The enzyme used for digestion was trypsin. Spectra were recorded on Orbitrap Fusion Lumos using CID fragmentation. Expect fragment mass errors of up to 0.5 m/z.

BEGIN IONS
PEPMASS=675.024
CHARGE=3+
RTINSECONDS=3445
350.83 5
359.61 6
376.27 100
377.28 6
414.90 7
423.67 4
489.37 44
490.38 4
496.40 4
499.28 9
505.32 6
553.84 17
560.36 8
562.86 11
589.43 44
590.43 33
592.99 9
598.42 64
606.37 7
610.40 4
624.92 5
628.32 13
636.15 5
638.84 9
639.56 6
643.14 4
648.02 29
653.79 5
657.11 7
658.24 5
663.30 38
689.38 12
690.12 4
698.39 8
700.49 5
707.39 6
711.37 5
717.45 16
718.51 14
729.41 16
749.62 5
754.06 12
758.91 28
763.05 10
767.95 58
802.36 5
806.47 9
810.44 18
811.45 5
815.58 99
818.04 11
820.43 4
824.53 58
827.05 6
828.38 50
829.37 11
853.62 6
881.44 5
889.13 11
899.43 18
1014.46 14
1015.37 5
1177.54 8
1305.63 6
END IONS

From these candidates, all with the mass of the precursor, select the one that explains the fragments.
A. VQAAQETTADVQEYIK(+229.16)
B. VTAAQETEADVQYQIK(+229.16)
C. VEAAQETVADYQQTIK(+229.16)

Pick C, VEAAQETVADYQQTIK(+229.16).

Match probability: 0.99
Annotation:
  376.27 y1
  489.37 y2
  590.43 y3
  718.51 y4
  505.32 y6++
  562.86 y7++
  598.42 y8++
  648.02 y9++
  698.39 y10++
  763.05 y11++
  827.05 y12++
  499.28 b5
  628.32 b6
  729.41 b7
  828.38 b8
  899.43 b9
  1014.46 b10
  1177.54 b11
  589.43 b11++
  1305.63 b12
  717.45 b13++
  767.95 b14++
  824.53 b15++
  700.49 y4-H2O
  638.84 y9-H2O++
  689.38 y10-H2O++
  754.06 y11-H2O++
  818.04 y12-H2O++
  889.13 y14-H2O++
  711.37 b7-H2O
  810.44 b8-H2O
  881.44 b9-H2O
  758.91 b14-H2O++
  815.58 b15-H2O++
  377.28 y1 M+1
  490.38 y2 M+1
  811.45 b8-H2O M+1
  829.37 b8 M+1
  1015.37 b10 M+1